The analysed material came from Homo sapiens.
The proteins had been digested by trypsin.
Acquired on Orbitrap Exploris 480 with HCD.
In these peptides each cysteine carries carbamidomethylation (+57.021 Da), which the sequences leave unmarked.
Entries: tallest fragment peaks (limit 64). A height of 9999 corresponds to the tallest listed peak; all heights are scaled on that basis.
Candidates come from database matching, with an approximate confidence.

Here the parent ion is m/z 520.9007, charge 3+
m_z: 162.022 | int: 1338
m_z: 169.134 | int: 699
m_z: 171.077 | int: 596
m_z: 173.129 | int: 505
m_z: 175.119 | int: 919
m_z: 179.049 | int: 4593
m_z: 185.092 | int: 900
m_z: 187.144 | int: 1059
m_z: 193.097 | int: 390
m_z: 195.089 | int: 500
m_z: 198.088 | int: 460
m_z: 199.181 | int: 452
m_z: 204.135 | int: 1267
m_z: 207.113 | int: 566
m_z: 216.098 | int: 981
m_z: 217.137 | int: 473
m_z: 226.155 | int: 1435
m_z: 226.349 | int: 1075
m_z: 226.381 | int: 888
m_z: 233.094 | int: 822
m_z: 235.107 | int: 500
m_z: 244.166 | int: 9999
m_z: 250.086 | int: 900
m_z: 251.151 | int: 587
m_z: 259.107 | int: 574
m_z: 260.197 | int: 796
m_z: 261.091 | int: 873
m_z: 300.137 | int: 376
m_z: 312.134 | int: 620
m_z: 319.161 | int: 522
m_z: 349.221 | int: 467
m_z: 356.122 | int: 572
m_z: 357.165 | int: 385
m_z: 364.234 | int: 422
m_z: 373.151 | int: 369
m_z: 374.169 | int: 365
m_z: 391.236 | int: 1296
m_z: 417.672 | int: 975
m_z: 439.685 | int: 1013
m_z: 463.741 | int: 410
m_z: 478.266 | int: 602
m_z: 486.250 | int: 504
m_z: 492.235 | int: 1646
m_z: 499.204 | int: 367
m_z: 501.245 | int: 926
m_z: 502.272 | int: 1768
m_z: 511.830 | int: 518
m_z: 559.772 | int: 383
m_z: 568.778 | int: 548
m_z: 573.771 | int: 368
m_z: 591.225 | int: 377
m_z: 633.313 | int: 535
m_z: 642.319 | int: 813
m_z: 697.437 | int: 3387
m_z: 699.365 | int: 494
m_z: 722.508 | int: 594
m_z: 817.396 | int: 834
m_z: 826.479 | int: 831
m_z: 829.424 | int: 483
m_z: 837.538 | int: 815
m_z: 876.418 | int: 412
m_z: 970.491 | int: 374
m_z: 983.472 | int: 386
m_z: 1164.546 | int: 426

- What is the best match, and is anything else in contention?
  LIHNSHDPSYFAC
Certainty: confident, 99%

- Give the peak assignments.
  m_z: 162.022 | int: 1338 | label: n/a
m_z: 169.134 | int: 699 | label: n/a
m_z: 171.077 | int: 596 | label: n/a
m_z: 173.129 | int: 505 | label: n/a
m_z: 175.119 | int: 919 | label: n/a
m_z: 179.049 | int: 4593 | label: y1+
m_z: 185.092 | int: 900 | label: n/a
m_z: 187.144 | int: 1059 | label: n/a
m_z: 193.097 | int: 390 | label: n/a
m_z: 195.089 | int: 500 | label: n/a
m_z: 198.088 | int: 460 | label: n/a
m_z: 199.181 | int: 452 | label: a2+
m_z: 204.135 | int: 1267 | label: n/a
m_z: 207.113 | int: 566 | label: n/a
m_z: 216.098 | int: 981 | label: n/a
m_z: 217.137 | int: 473 | label: n/a
m_z: 226.155 | int: 1435 | label: n/a
m_z: 226.349 | int: 1075 | label: n/a
m_z: 226.381 | int: 888 | label: n/a
m_z: 233.094 | int: 822 | label: n/a
m_z: 235.107 | int: 500 | label: n/a
m_z: 244.166 | int: 9999 | label: n/a
m_z: 250.086 | int: 900 | label: y2+
m_z: 251.151 | int: 587 | label: n/a
m_z: 259.107 | int: 574 | label: n/a
m_z: 260.197 | int: 796 | label: n/a
m_z: 261.091 | int: 873 | label: n/a
m_z: 300.137 | int: 376 | label: n/a
m_z: 312.134 | int: 620 | label: n/a
m_z: 319.161 | int: 522 | label: n/a
m_z: 349.221 | int: 467 | label: n/a
m_z: 356.122 | int: 572 | label: n/a
m_z: 357.165 | int: 385 | label: n/a
m_z: 364.234 | int: 422 | label: b3+
m_z: 373.151 | int: 369 | label: n/a
m_z: 374.169 | int: 365 | label: n/a
m_z: 391.236 | int: 1296 | label: n/a
m_z: 417.672 | int: 975 | label: n/a
m_z: 439.685 | int: 1013 | label: n/a
m_z: 463.741 | int: 410 | label: n/a
m_z: 478.266 | int: 602 | label: n/a
m_z: 486.250 | int: 504 | label: n/a
m_z: 492.235 | int: 1646 | label: b9-H2O++
m_z: 499.204 | int: 367 | label: n/a
m_z: 501.245 | int: 926 | label: b9++
m_z: 502.272 | int: 1768 | label: n/a
m_z: 511.830 | int: 518 | label: n/a
m_z: 559.772 | int: 383 | label: n/a
m_z: 568.778 | int: 548 | label: n/a
m_z: 573.771 | int: 368 | label: b10-H2O++
m_z: 591.225 | int: 377 | label: n/a
m_z: 633.313 | int: 535 | label: n/a
m_z: 642.319 | int: 813 | label: n/a
m_z: 697.437 | int: 3387 | label: n/a
m_z: 699.365 | int: 494 | label: n/a
m_z: 722.508 | int: 594 | label: n/a
m_z: 817.396 | int: 834 | label: b7+
m_z: 826.479 | int: 831 | label: n/a
m_z: 829.424 | int: 483 | label: n/a
m_z: 837.538 | int: 815 | label: n/a
m_z: 876.418 | int: 412 | label: n/a
m_z: 970.491 | int: 374 | label: n/a
m_z: 983.472 | int: 386 | label: b9-H2O+
m_z: 1164.546 | int: 426 | label: b10+